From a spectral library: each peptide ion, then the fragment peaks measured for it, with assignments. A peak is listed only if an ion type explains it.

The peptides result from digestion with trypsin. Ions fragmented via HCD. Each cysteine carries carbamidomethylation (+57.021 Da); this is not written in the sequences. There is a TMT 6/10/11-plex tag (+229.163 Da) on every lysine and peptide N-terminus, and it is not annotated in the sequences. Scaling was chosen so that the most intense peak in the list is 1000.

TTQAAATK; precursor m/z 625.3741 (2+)
ion at 230.169, 1000 "tag ion"
ion at 303.221, 93 "a1"
ion at 331.216, 181 "b1"
ion at 376.273, 332 "y1"
ion at 404.270, 35 "a2"
ion at 432.263, 109 "b2"
ion at 477.320, 100 "y2"
ion at 532.325, 68 "a3"
ion at 548.355, 98 "y3"
ion at 560.318, 172 "b3"
ion at 603.363, 100 "a4"
ion at 619.392, 91 "y4"
ion at 631.357, 114 "b4"
ion at 690.428, 67 "y5"
ion at 702.394, 92 "b5"
ion at 773.431, 59 "b6"
Conf.: very high

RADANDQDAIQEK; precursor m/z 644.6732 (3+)
ion at 112.086, 46 "immonium R-NH3"
ion at 230.169, 1000 "tag ion"
ion at 286.670, 188 "b3(2+)"
ion at 376.273, 636 "y1"
ion at 379.209, 56 "b5(2+)"
ion at 436.722, 397 "b6(2+)"
ion at 487.306, 110 "y2-H2O"
ion at 500.751, 49 "b7(2+)"
ion at 505.315, 187 "y2"
ion at 549.752, 75 "b8-NH3(2+)"
ion at 555.305, 73 "b3-NH3"
ion at 558.264, 630 "b8(2+)"
ion at 572.332, 43 "b3"
ion at 593.782, 139 "b9(2+)"
ion at 616.346, 121 "y3-NH3"
ion at 626.344, 51 "b4-NH3"
ion at 633.372, 237 "y3"
ion at 746.455, 82 "y4"
ion at 817.491, 55 "y5"
ion at 855.408, 47 "b6-NH3"
ion at 872.435, 106 "b6"
ion at 1115.519, 171 "b8"
ion at 1186.558, 61 "b9"
Conf.: very high